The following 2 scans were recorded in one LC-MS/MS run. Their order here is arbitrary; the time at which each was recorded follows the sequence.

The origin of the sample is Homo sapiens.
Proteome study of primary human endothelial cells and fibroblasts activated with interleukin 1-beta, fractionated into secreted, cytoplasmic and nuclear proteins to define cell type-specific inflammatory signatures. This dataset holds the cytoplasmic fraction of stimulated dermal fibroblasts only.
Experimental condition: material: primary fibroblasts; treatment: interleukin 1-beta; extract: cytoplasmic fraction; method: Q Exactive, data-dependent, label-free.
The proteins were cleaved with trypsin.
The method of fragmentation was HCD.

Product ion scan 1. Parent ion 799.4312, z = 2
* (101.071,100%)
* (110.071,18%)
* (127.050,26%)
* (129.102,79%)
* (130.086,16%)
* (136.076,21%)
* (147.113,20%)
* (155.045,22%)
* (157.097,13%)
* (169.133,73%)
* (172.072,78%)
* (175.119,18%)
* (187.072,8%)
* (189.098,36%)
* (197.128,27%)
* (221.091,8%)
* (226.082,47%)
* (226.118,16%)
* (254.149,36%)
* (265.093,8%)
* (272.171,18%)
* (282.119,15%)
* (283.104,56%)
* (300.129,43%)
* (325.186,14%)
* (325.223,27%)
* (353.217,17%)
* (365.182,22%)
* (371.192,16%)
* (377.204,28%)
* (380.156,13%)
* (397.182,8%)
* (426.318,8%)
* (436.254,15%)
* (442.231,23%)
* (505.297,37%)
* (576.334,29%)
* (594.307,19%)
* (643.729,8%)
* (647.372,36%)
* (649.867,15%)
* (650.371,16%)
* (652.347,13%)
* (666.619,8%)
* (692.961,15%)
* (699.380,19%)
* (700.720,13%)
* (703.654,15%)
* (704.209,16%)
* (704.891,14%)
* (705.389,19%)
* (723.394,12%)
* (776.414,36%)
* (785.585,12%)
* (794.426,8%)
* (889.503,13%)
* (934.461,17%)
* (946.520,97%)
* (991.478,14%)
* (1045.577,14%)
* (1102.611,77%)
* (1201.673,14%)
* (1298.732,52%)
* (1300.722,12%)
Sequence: GNQPVGVGLEAAKTEK
Estimated confidence: 99%
Fragment annotation: 147.113 is y1, 377.204 is y3, 505.297 is y4, 576.334 is y5, 647.372 is y6, 776.414 is y7, 889.503 is y8, 946.520 is y9, 1045.577 is y10, 1102.611 is y11, 1201.673 is y12, 1298.732 is y13, 649.867 is y13 2+, 172.072 is b2, 300.129 is b3, 397.182 is b4, 652.347 is b7, 129.102 is y1-H2O, 130.086 is y1-NH3, 704.891 is y14-H2O 2+, 705.389 is y14-NH3 2+, 155.045 is b2-NH3, 282.119 is b3-H2O, 283.104 is b3-NH3, 380.156 is b4-NH3, 934.461 is b10-NH3, 157.097 is internal VG, 169.133 is internal PV-CO, 197.128 is internal PV, 226.118 is internal QP, 254.149 is internal PVG, 325.186 is internal QPV, 353.217 is internal PVGV, 371.192 is internal GLEA, 101.071 is Q immonium, 650.371 is y13 2+ isotope
Retention time: 18.8 min

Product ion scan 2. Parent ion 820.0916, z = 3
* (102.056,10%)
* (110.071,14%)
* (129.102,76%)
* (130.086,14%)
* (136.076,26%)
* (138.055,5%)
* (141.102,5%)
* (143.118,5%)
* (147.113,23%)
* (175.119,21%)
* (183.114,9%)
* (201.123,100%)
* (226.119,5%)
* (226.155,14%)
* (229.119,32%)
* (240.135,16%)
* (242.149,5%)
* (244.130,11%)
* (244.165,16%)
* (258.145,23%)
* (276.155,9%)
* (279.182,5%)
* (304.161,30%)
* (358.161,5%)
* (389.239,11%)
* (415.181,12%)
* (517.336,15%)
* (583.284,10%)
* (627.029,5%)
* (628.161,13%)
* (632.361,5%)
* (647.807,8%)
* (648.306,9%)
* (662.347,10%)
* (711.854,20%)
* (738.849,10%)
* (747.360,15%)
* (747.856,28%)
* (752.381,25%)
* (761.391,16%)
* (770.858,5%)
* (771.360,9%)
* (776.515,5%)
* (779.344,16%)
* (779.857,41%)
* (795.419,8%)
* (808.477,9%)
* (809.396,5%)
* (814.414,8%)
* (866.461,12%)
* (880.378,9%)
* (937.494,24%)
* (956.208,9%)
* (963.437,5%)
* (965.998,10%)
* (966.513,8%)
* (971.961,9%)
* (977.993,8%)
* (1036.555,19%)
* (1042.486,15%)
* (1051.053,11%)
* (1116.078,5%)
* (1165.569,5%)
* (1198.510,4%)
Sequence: DLEGLSQRHEEKVAAYDKLEK
Estimated confidence: 99%
Fragment annotation: 147.113 is y1, 276.155 is y2, 389.239 is y3, 517.336 is y4, 632.361 is y5, 795.419 is y6, 866.461 is y7, 937.494 is y8, 1036.555 is y9, 965.998 is y16 2+, 1051.053 is y18 2+, 229.119 is b2, 358.161 is b3, 415.181 is b4, 1165.569 is b10, 583.284 is b10 2+, 647.807 is b11 2+, 711.854 is b12 2+, 761.391 is b13 2+, 129.102 is y1-H2O, 130.086 is y1-NH3, 258.145 is y2-H2O, 752.381 is b13-H2O 2+, 201.123 is a2, 814.414 is p-NH3 3+, 242.149 is internal VAA, 244.130 is internal DK, 102.056 is E immonium, 110.071 is H immonium, 136.076 is Y immonium, 648.306 is b11 2+ isotope
Retention time: 39.8 min